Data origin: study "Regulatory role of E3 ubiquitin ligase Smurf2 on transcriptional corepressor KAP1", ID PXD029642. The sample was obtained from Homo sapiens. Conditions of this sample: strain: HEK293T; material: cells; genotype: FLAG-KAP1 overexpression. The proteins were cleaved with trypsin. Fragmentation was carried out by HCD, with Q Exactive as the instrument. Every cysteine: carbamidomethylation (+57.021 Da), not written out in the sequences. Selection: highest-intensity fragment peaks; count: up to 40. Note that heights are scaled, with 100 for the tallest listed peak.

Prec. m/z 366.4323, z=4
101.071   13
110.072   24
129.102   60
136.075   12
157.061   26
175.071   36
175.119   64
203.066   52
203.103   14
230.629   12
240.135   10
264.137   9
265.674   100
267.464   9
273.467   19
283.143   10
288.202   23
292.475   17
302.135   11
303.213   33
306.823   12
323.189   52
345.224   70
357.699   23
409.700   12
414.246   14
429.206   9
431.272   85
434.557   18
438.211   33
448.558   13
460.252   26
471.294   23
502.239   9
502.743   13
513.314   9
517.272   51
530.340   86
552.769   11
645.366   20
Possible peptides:
1. TEKHNAHGAGN[Deamidated]GLR, almost certain
Formula: C59H95N23O21
Precursor mass error: -4.9 ppm
Intensity explained: 35%
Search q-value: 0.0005
Protein: Protein phosphatase 1B (PPM1B, O75688)
Protein positions: 10-23
Organism: Homo sapiens
Precursor neutral mass: 1461.700 Da
Stretches of unproven order: T1-K3, H4-H7
Interpreted peaks: 110.07 imm(H), 175.12 y1, 203.10 a2, 230.63 y4++, 273.47 b7+++, 288.20 y2, 292.48 b8+++, 345.22 y3, 409.70 b7++, 429.21 b8-H2O++, 438.21 b8++, 460.25 y4, 502.24 b10++, 517.27 y5, 552.77 y11++